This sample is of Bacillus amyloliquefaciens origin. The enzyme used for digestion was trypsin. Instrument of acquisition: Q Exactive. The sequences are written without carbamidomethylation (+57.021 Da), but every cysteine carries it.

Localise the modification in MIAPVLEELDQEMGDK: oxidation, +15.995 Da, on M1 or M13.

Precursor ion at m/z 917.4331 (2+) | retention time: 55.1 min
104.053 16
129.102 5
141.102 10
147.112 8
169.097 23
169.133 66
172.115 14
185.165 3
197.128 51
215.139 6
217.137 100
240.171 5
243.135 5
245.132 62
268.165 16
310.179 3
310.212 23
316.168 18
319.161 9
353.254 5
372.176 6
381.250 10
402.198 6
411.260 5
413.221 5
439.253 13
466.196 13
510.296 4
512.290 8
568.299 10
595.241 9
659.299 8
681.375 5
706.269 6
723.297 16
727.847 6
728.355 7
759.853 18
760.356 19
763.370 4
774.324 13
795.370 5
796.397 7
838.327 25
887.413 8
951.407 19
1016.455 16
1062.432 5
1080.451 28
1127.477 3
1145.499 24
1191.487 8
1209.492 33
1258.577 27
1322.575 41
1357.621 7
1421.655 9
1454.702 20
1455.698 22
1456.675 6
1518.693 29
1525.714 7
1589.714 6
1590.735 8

Take b2 at 245.132, y10 at 1209.492 and y11 at 1322.575: this evidence fits M13 and not M1. The residue carrying it is M13: MIAPVLEELDQEM(+15.99)GDK.

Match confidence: 99%
Peak labels:
y1: 147.112
y3: 319.161
y4: 466.196
y5: 595.241
y6: 723.297
y7: 838.327
y8: 951.407
y9: 1080.451
y10: 1209.492
y11: 1322.575
y12: 1421.655
y13: 1518.693
y13^2: 759.853
y14^2: 795.370
b2: 245.132
b3: 316.168
b4: 413.221
b5: 512.290
y1-H2O: 129.102
y4-CH4SO: 402.198
y6-CH4SO: 659.299
y6-NH3: 706.269
y7-CH4SO: 774.324
y8-CH4SO: 887.413
y9-CH4SO: 1016.455
y9-H2O: 1062.432
y10-CH4SO: 1145.499
y10-H2O: 1191.487
y11-CH4SO: 1258.577
y13-CH4SO: 1454.702
y14-CH4SO^2: 763.370
a2: 217.137
AP-CO internal: 141.102
AP internal: 169.097
PV-CO internal: 169.133
PV internal: 197.128
LE-CO internal: 215.139
LE internal: 243.135
APV internal: 268.165
PVL internal: 310.212
LEE internal: 372.176
IAPV internal: 381.250
PVLE internal: 439.253
PVLEE internal: 568.299
immonium M: 104.053
y13^2+i: 760.356
y13-CH4SO+i: 1455.698